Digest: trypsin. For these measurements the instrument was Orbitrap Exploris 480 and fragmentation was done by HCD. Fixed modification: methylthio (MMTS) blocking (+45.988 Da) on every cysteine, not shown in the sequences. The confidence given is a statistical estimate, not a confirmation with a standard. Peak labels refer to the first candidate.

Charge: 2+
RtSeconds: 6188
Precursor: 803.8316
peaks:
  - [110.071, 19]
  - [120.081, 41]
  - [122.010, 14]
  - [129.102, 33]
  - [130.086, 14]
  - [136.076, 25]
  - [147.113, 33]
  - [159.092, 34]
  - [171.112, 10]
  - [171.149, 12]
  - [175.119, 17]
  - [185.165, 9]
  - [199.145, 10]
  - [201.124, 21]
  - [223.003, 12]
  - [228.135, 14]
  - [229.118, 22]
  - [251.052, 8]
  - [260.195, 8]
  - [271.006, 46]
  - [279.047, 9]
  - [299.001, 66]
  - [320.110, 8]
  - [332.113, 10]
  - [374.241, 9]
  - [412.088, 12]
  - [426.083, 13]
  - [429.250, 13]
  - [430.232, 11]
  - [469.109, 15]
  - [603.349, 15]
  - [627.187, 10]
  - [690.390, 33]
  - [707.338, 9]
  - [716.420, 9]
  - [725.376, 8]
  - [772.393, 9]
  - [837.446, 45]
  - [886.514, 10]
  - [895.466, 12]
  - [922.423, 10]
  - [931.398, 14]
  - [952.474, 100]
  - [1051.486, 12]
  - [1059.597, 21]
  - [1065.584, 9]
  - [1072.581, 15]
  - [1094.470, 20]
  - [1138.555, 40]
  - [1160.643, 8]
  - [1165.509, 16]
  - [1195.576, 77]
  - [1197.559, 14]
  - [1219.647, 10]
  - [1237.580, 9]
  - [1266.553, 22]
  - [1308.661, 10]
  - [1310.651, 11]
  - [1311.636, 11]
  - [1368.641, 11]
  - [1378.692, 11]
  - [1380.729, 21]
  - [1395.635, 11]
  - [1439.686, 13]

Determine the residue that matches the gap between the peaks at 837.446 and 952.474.
That is a gap of 115.028, so it matches aspartate (D) (residue mass 115.027).

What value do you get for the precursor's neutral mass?
The neutral mass is 1605.649 Da, from (m/z − 1.00728) × 2.

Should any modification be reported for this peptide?
No modification to report.

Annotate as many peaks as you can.
y1 = 147.113 | y3 = 374.241 | y5 = 603.349 | y7 = 837.446 | y8 = 952.474 | y9 = 1138.555 | y10 = 1195.576 | y11 = 1308.661 | b2 = 299.001 | b3 = 412.088 | b4 = 469.109 | y1-H2O = 129.102 | y1-NH3 = 130.086 | a1 = 122.010 | a2 = 271.006 | internal LG = 171.112 | internal QV = 228.135 | internal CLG = 320.110 | imm F = 120.081 | imm W = 159.092

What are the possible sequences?
CCLGWDFSTQQVK
Confidence: 0.99

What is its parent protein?
Xylulose kinase (Xylb, Q3MIF4), residues 9 to 21.

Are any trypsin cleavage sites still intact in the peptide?
Count: 0.

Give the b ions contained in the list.
b2, b3 and b4.

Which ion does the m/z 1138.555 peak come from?
Ion y9 is the peak at m/z 1138.555: the last 9 residues (WDFSTQQVK), charge 1+.